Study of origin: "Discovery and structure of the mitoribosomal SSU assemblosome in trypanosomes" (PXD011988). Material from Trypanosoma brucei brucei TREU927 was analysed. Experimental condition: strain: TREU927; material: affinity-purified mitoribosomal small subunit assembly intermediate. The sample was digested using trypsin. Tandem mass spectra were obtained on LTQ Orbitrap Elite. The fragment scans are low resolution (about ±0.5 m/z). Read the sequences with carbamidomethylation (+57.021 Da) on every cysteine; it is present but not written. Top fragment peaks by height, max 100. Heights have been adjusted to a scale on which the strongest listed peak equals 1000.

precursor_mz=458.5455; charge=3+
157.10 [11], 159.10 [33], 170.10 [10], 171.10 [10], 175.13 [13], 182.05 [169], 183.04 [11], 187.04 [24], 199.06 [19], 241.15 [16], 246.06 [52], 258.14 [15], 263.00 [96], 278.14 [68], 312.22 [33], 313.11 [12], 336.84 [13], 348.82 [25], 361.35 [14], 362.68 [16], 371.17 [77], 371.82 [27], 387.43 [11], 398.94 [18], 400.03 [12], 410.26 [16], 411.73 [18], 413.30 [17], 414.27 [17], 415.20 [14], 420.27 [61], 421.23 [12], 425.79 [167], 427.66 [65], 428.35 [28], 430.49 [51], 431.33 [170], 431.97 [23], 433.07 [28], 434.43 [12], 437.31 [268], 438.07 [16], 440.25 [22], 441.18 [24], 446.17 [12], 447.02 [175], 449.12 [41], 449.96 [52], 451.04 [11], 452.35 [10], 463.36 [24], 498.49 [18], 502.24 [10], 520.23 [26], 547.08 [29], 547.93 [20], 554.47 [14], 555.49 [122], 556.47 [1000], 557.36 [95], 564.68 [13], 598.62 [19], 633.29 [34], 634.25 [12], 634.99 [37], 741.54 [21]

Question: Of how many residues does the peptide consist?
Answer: Length: 10 residues.

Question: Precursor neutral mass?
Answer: 1372.615 Da, the result of (m/z minus 1.00728) times 3.

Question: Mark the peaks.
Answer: y2 (312.22), y4 (555.49), y4²⁺ (278.14), y6²⁺ (427.66), y7²⁺ (463.36), y8²⁺ (556.47), b2 (263.00), b3 (449.12), b4 (520.23), b5 (633.29), imm W (159.10), b5+i (634.25)

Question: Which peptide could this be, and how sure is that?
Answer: DM(ox)WALWGWHR (confidence 99%)

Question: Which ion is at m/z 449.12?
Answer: The m/z 449.12 peak is b3, meaning the first 3 residues (DMW), charge 1+.